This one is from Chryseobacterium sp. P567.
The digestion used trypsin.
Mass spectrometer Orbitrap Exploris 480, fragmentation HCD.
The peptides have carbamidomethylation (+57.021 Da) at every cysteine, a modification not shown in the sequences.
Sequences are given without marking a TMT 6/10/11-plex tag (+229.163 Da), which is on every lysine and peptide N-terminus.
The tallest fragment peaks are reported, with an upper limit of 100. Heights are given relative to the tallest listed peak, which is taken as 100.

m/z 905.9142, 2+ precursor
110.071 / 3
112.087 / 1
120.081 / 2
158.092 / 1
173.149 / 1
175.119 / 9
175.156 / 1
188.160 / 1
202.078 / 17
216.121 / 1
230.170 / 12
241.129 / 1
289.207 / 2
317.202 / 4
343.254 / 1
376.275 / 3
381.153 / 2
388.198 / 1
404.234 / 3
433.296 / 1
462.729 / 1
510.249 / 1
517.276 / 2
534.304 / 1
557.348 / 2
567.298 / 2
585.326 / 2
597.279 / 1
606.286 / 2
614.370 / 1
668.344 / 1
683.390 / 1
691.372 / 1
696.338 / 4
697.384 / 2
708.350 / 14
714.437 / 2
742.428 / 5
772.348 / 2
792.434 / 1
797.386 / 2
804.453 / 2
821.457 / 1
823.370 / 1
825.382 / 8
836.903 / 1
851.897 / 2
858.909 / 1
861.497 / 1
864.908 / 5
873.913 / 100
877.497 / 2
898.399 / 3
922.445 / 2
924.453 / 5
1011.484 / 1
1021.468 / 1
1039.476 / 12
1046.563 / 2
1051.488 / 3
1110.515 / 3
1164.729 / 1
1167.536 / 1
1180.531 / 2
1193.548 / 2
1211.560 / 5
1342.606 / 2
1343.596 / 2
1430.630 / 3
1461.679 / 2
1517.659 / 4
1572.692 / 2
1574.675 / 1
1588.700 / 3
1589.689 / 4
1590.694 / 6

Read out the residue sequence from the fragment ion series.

In neutral form, the 2+ precursor at m/z 905.9142 has a mass of 1809.814 Da.

b series, N-terminal end first, starting from the mass of a proton (1.007):
b1 317.202: +316.195 = S with the terminal +229.16
b2 404.234: +87.032 = S
b3 567.298: +163.064 = Y
b4 696.338: +129.040 = E
b5 825.382: +129.044 = E
b6 924.453: +99.071 = V
b7 1039.476: +115.023 = D
b8 1110.515: +71.039 = A
b9 1211.560: +101.045 = T
b10 1342.606: +131.046 = M
From the end of the b ladder to the whole peptide (MH+, less water): 450.20 = a gap (residues unknown)

What the steps support is SSYEEVDATM[gap 450.20]; they leave the rest open.

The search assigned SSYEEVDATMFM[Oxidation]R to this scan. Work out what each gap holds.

450.20 Da is FM[Oxidation]R, whose residues add up to 450.205.
Whole peptide: calculated 1809.812 Da, measured 1809.814.

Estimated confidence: 85%
Could also be: SSYEEVDATM[Oxidation]FMR (confidence 10%)
Peak annotations for the leading candidate:
imm R-NH3	112.087
imm F	120.081
y1-NH3	158.092
y1	175.119
cleaved tag	230.170
a1	289.207
b1	317.202
b2	404.234
b3	567.298
a4	668.344
b4	696.338
y6-CH4SO	708.350
y6	772.348
a5	797.386
b5	825.382
p-CH4SO++	873.913
y8-CH4SO	922.445
b6	924.453
a7	1011.484
b7-H2O	1021.468
b7	1039.476
y9-CH4SO	1051.488
b8	1110.515
y10-CH4SO	1180.531
b9-H2O	1193.548
b9	1211.560
b10	1342.606
y11-CH4SO	1343.596
y12-CH4SO	1430.630